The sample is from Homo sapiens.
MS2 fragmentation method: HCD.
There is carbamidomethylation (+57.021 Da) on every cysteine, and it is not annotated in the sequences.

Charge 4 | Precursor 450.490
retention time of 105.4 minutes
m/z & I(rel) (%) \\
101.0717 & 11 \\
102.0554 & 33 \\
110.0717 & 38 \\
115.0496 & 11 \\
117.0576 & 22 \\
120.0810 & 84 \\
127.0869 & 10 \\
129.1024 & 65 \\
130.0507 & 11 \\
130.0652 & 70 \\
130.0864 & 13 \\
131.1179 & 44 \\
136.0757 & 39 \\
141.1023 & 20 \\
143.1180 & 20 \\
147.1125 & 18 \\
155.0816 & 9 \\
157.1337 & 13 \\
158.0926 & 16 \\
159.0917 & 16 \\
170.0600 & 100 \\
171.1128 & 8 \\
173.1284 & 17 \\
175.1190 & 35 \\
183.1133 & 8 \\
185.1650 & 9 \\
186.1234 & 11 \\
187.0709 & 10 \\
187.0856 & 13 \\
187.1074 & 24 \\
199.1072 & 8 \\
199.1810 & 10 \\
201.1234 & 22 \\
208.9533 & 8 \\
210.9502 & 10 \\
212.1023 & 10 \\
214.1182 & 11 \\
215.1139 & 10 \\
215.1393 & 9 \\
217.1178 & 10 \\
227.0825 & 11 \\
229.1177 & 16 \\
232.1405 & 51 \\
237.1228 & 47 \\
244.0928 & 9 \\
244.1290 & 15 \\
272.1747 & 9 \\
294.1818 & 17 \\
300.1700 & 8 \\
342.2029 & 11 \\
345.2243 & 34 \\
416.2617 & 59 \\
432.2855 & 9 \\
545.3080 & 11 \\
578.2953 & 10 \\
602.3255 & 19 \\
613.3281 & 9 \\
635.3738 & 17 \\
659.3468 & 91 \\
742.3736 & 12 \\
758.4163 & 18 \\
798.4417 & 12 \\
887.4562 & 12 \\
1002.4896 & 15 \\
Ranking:
  LWGKVNVDEVGGEALGR (near certain)
Modified residues: none | Chemical formula: C79H127N23O25 | Calculated mass: 1797.9373 Da | Bonds covered: 11 of 16 | Measured neutral mass: 1797.931 Da | Order not shown by the fragments: L1-W2, G3-V7
Identified fragments:
- y7+, 659.35
- y4+, 416.26
- y2+, 232.14
- y1+, 175.12
- y3+, 345.22
- E immonium, 102.06
- y6+, 602.33
- y8+, 758.42
- W immonium, 159.09
- y1-NH3+, 158.09
- y10+, 1002.49
- y9+, 887.46
- int. VGG, 214.12
- y5+, 545.31
- y2-NH3+, 215.11
- a2+, 272.17
- int. GGE, 244.09
- b2+, 300.17